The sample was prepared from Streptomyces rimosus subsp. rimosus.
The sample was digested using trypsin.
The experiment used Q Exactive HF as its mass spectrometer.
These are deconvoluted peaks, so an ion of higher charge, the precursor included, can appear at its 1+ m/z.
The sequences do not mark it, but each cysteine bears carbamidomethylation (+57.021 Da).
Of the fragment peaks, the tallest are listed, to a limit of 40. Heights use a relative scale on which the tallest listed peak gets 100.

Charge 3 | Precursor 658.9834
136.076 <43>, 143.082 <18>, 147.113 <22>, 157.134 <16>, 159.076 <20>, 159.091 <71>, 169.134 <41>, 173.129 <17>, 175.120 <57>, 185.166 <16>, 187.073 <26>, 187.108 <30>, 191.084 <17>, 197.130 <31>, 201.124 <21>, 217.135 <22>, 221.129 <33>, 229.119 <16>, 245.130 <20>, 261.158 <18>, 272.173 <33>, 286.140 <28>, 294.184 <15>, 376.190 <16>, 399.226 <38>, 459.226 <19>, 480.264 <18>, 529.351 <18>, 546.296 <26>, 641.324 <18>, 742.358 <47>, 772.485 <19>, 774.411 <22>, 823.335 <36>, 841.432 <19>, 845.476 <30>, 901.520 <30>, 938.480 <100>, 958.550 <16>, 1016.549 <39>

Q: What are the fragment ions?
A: {"y1": 147.11, "y2": 294.18, "y3": 480.26, "y5": 742.36, "y6": 841.43, "y7": 938.48, "b2": 143.08, "b8": 823.34, "int. PVFD": 459.23, "immonium W": 159.09}

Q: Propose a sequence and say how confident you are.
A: AANDGHEQLTPVFDWFK
Match probability: 0.99

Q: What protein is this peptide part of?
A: ATPase AAA-type core domain-containing protein (SRIMR7_20865, A0ABY3Z2W4), residues 183 to 199.

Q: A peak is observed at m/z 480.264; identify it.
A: m/z: 480.264 | Ion: y3 | Description: the last 3 residues (WFK), charge 1+